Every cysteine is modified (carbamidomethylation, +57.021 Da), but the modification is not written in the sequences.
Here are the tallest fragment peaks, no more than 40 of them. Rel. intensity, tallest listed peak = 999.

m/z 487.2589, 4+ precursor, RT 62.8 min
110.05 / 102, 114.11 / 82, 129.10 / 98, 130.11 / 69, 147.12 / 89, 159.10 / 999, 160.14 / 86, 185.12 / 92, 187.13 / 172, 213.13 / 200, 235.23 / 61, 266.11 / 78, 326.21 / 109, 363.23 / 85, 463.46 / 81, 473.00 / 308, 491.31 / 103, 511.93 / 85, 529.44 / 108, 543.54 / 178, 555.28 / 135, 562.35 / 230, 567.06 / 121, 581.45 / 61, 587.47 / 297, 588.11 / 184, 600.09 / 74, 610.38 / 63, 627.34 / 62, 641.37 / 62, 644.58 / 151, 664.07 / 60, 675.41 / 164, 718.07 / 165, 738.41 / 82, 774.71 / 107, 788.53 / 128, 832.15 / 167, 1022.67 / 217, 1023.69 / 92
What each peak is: 147.12 y1+ +K; 363.23 y3+ +SE; 491.31 y5+ +GA; 562.35 y6+ +A; 675.41 y7+ +L; 788.53 y8+ +L; 463.46 y9++ +H; 1022.67 y10+ +P; 511.93 y10++; 644.58 y12++ +HQ; 718.07 y13++ +F; 774.71 y14++ +L; 832.15 y15++ +D; 555.28 y15+++; 587.47 y16+++ +P; 187.13 b2+ +SV; 129.10 y1-H2O+; 567.06 y11-H2O++; 473.00 y13-H2O+++; 266.11 b3-H2O+; 641.37 b6-H2O+; 627.34 b11-H2O++; 159.10 a2+; 110.05 immonium H; 1023.69 y10+ iso1
First choice: SVPDLFHQPHLLAGASEK, 0.99
Mass error: +0.4 ppm
Intensity explained: 74%
Protein match: Protein kinase (TGME49_231070, S8F667)
Protein's organism: Toxoplasma gondii
Precursor neutral mass: 1945.006 Da
Order taken from the database: S1-V2, H7-Q8, G14-A15, S16-E17

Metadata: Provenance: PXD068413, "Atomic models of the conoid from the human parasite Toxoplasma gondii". Biological source: Toxoplasma gondii. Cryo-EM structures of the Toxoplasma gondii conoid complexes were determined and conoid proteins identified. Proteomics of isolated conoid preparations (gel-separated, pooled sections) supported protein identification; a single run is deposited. Digestion: trypsin. The instrument used was Orbitrap Eclipse. The fragment scans are low resolution (about ±0.5 m/z).